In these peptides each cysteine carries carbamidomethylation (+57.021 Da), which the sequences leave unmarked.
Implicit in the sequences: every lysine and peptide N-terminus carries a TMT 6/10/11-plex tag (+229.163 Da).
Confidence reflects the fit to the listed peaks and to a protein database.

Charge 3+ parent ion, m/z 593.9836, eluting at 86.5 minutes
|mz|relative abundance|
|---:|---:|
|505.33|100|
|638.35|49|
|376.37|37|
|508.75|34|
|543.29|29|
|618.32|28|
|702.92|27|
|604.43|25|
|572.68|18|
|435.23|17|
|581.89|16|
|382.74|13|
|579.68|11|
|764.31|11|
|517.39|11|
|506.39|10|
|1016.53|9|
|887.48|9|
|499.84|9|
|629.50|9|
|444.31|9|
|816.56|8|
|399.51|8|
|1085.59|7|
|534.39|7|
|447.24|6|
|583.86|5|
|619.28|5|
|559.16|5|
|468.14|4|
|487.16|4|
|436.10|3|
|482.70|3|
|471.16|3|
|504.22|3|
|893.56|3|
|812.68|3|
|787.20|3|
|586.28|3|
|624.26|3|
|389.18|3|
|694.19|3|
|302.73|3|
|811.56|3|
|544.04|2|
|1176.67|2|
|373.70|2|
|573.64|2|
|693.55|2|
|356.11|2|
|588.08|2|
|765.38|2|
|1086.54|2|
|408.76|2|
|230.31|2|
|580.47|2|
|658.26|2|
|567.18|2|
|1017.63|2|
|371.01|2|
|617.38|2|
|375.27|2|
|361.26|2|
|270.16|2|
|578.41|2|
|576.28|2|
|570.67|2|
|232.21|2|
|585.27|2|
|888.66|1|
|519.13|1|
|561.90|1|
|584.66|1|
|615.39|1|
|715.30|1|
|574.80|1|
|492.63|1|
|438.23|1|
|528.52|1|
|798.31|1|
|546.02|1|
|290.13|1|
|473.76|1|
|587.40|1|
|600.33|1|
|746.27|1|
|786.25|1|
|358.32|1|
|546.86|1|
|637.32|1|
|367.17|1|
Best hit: GPSFPTAECVEK
Estimated confidence: 99%
Calculated mass: 1778.9279 Da | Precursor error: +0.6 ppm | Share of listed intensity explained: 70% | Protein match: Autophagy-related protein 27 (PAPYR_4446, A0ABQ8UKF0) | Residues: 128-139 | Residues the ladder does not order: G1-S3, P5-T6
Fragment assignments:
mz,ion
505.33,y2
638.35,b10(2+)
376.37,y1
508.75,b8(2+)
618.32,b4
702.92,b11(2+)
604.43,y3
435.23,b7-H2O(2+)
581.89,y8(2+)
382.74,y4(2+)
764.31,y4
506.39,y2 isotope
1016.53,b8
887.48,b7
499.84,b8-H2O(2+)
629.50,b10-H2O(2+)
444.31,b7(2+)
816.56,b6
447.24,y5(2+)
619.28,b4 isotope
482.70,y6(2+)
471.16,b3
893.56,y5
302.73,y3(2+)
1176.67,b9
765.38,y4 isotope
408.76,b6(2+)
1017.63,b8 isotope
888.66,b7 isotope

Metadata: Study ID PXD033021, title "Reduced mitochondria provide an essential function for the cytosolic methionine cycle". Sample: Paratrimastix pyriformis. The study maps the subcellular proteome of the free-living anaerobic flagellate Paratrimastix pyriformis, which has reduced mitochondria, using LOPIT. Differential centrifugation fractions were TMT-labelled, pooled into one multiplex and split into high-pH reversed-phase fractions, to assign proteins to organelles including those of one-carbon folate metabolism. Conditions of this sample: material: cells; tmt channels: differential centrifugation subcellular fractions (LOPIT). Digestion of the proteins employed trypsin. These are CID spectra acquired on Orbitrap Fusion. Fragment masses are of low resolution, good to about 0.5 m/z.